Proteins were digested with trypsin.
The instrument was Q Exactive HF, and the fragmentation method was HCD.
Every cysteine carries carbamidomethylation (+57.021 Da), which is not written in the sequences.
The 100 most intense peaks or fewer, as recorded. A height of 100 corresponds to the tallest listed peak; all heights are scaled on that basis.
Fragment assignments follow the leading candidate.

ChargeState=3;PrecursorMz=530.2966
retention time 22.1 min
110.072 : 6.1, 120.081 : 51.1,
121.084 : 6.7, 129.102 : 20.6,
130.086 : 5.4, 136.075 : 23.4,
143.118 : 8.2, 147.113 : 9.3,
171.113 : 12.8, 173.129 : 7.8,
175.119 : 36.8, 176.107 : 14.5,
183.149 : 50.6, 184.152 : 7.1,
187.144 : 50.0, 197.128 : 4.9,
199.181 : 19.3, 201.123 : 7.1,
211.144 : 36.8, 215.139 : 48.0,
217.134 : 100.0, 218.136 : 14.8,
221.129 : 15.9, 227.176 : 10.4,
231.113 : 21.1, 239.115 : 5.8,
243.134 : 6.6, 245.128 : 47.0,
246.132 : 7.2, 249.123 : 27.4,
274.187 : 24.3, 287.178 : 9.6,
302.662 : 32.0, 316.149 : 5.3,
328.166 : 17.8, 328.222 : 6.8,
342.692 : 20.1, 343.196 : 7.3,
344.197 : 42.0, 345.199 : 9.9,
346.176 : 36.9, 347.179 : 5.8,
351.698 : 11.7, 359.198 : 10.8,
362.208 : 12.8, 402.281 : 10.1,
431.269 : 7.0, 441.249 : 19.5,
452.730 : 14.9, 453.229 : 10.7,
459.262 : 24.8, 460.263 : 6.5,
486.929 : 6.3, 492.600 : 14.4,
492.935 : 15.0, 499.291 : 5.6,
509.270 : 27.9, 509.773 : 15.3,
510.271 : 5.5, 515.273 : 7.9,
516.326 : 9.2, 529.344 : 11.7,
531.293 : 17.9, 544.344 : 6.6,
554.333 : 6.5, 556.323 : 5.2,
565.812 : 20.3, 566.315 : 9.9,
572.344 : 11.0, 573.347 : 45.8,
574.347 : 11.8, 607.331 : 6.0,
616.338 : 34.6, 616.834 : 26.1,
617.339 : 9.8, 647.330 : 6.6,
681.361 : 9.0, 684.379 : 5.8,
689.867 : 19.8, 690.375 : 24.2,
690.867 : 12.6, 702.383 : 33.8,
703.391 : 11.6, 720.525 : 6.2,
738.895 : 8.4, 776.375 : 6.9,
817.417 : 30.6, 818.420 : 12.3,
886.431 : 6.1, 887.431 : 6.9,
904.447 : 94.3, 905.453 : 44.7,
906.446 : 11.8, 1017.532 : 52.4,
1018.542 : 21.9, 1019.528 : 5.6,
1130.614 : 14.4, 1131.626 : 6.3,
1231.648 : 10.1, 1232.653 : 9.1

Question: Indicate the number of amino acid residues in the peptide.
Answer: Peptide length = 14 residues.

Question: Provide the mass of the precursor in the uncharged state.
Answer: 1587.868 Da, obtained as 3 × (m/z − 1.00728).

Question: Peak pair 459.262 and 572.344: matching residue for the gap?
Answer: Subtraction gives 113.082, which matches the residue mass of leucine or isoleucine (L/I) (113.084).

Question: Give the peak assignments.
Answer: 175.119 -> y1 | 274.187 -> y2 | 402.281 -> y3 | 516.326 -> y4 | 573.347 -> y5 | 287.178 -> y5 2+ | 702.383 -> y6 | 351.698 -> y6 2+ | 817.417 -> y7 | 904.447 -> y8 | 452.730 -> y8 2+ | 1017.532 -> y9 | 509.270 -> y9 2+ | 1130.614 -> y10 | 565.812 -> y10 2+ | 1231.648 -> y11 | 616.338 -> y11 2+ | 689.867 -> y12 2+ | 492.600 -> y13 3+ | 211.144 -> b2 | 459.262 -> b4 | 572.344 -> b5 | 556.323 -> y5-NH3 | 684.379 -> y6-H2O | 342.692 -> y6-H2O 2+ | 886.431 -> y8-H2O | 887.431 -> y8-NH3 | 607.331 -> y11-H2O 2+ | 681.361 -> y12-NH3 2+ | 441.249 -> b4-H2O | 554.333 -> b5-H2O | 183.149 -> a2 | 173.129 -> int. LS-CO | 187.144 -> int. TL-CO | 197.128 -> int. TL-H2O | 199.181 -> int. LL-CO | 201.123 -> int. LS | 215.139 -> int. TL | 217.134 -> int. PF-CO | 221.129 -> int. FT-CO | 227.176 -> int. LL | 231.113 -> int. FT-H2O | 245.128 -> int. PF | 249.123 -> int. FT | 316.149 -> int. LSD | 328.166 -> int. PFT-H2O | 328.222 -> int. TLL | 344.197 -> int. FTL-H2O | 346.176 -> int. PFT | 362.208 -> int. FTL | 120.081 -> F immonium | 121.084 -> F immonium iso1 | 184.152 -> a2 iso1 | 218.136 -> int. PF-CO iso1 | 246.132 -> int. PF iso1 | 343.196 -> y6-H2O 2+ iso1 | 345.199 -> int. FTL-H2O iso1 | 347.179 -> int. PFT iso1 | 453.229 -> y8 2+ iso1 | 460.263 -> b4 iso1 | 492.935 -> y13 3+ iso1 | 509.773 -> y9 2+ iso1 | 510.271 -> y9 2+ iso2 | 566.315 -> y10 2+ iso1 | 574.347 -> y5 iso1 | 616.834 -> y11 2+ iso1 | 617.339 -> y11 2+ iso2 | 703.391 -> y6 iso1 | 818.420 -> y7 iso1 | 905.453 -> y8 iso1 | 1018.542 -> y9 iso1 | 1131.626 -> y10 iso1 | 1232.653 -> y11 iso1

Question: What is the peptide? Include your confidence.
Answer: LPFTLLSDEGNKVR
ID confidence: confident
Lower-ranked matches: none in contention